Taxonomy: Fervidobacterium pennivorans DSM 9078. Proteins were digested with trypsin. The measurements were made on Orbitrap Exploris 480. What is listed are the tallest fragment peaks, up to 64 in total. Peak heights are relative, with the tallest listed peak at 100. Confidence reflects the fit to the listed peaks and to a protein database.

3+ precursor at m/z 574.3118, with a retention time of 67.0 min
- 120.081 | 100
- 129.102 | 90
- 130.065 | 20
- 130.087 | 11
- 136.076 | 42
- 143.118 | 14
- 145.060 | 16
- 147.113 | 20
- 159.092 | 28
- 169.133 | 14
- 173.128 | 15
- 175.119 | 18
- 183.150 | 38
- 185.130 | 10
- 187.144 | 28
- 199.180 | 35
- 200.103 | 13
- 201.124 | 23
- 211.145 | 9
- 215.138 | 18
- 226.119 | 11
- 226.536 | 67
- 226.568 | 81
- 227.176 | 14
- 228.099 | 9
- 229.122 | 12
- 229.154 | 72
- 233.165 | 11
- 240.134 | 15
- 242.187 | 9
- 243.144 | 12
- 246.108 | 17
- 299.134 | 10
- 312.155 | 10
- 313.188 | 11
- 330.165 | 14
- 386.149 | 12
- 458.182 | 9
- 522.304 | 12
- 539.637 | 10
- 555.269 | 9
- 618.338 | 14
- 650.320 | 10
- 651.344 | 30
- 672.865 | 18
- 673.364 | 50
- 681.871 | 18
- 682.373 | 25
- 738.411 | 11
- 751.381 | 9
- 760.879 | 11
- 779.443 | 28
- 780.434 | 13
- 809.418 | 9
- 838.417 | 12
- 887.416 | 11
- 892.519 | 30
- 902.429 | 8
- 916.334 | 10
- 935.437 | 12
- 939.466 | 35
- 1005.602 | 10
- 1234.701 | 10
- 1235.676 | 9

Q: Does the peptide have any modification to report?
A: No modification to report.

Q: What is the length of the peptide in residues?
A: A total of 15 residues.

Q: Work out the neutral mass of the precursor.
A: 1719.914 Da, which is the difference m/z − 1.00728 multiplied by 3.

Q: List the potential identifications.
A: SGTIQNDILKEYIAR
Confidence: near certain

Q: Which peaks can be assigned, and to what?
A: 136.076 imm Y; 145.060 b(2); 175.119 y(1); 228.099 b(3)-H2O; 246.108 b(3); 522.304 y(4); 651.344 y(5); 672.865 y(11)-H2O++; 673.364 y(11)-NH3++; 681.871 y(11)++; 682.373 y(11)++ 13C; 738.411 y(12)++; 779.443 y(6); 892.519 y(7); 1005.602 y(8)

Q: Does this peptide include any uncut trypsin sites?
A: 1, on the C-terminal side of K10.

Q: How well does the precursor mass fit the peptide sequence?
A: Theoretical m/z 574.3125; mass error -1.1 ppm.

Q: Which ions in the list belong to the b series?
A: b2 and b3.

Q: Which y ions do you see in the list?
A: y1, y4, y5, y6, y7, y8, y11 and y12.